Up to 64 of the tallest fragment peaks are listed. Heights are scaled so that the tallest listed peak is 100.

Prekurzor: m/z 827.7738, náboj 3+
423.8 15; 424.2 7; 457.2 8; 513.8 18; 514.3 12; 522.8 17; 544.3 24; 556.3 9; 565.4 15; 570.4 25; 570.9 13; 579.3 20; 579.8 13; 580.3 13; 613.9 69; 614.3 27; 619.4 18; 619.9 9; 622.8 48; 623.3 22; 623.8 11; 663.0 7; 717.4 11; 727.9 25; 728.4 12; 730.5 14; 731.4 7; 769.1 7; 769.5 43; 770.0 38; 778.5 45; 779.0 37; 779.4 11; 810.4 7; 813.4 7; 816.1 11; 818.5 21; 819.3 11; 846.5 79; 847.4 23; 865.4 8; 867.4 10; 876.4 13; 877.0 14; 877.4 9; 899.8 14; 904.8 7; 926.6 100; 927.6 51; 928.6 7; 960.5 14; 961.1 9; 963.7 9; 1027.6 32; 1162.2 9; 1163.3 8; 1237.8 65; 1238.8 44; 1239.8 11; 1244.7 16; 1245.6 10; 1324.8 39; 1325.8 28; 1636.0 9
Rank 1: [TMTpro]-MGSHEPTISPLTPVSVSPANR - 99%
Chemical formula: C101[13C]7H178N28[15N]2O34S; Precursor mass error: -0.9 ppm; Explained intensity: 63%; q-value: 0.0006
Ions assigned:
423.8 15 <b_5(2+)>; 424.2 7 <n/a>; 457.2 8 <y_4>; 513.8 18 <n/a>; 514.3 12 <y_10(2+)>; 522.8 17 <b_7(2+)>; 544.3 24 <y_5>; 556.3 9 <n/a>; 565.4 15 <n/a>; 570.4 25 <n/a>; 570.9 13 <y_11(2+)>; 579.3 20 <b_8(2+)>; 579.8 13 <n/a>; 580.3 13 <n/a>; 613.9 69 <n/a>; 614.3 27 <n/a>; 619.4 18 <y_12(2+)>; 619.9 9 <n/a>; 622.8 48 <b_9(2+)>; 623.3 22 <n/a>; 623.8 11 <n/a>; 663.0 7 <n/a>; 717.4 11 <b_4>; 727.9 25 <b_11(2+)>; 728.4 12 <n/a>; 730.5 14 <y_7>; 731.4 7 <y_7 iso1>; 769.1 7 <n/a>; 769.5 43 <n/a>; 770.0 38 <y_15(2+)>; 778.5 45 <b_12(2+)>; 779.0 37 <n/a>; 779.4 11 <n/a>; 810.4 7 <n/a>; 813.4 7 <n/a>; 816.1 11 <n/a>; 818.5 21 <y_16(2+) or a_5>; 819.3 11 <n/a>; 846.5 79 <b_5>; 847.4 23 <b_5 iso1>; 865.4 8 <n/a>; 867.4 10 <n/a>; 876.4 13 <b_14(2+)>; 877.0 14 <n/a>; 877.4 9 <n/a>; 899.8 14 <n/a>; 904.8 7 <n/a>; 926.6 100 <y_9>; 927.6 51 <y_9 iso1>; 928.6 7 <n/a>; 960.5 14 <b_16-18(2+)>; 961.1 9 <n/a>; 963.7 9 <n/a>; 1027.6 32 <y_10>; 1162.2 9 <n/a>; 1163.3 8 <n/a>; 1237.8 65 <y_12>; 1238.8 44 <y_12 iso1>; 1239.8 11 <n/a>; 1244.7 16 <b_9>; 1245.6 10 <b_9 iso1>; 1324.8 39 <y_13>; 1325.8 28 <y_13 iso1>; 1636.0 9 <y_16>

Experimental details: The sample originates from Macaca mulatta. Conditions of this sample: run type: fraction series; material: seminal fluid; mixed conditions: pre-THC, moderate THC, heavy THC and post-discontinuation samples plus pooled reference. Protease for the digest: trypsin. Instrument: Orbitrap Fusion. The fragment scans are low resolution (about ±0.5 m/z).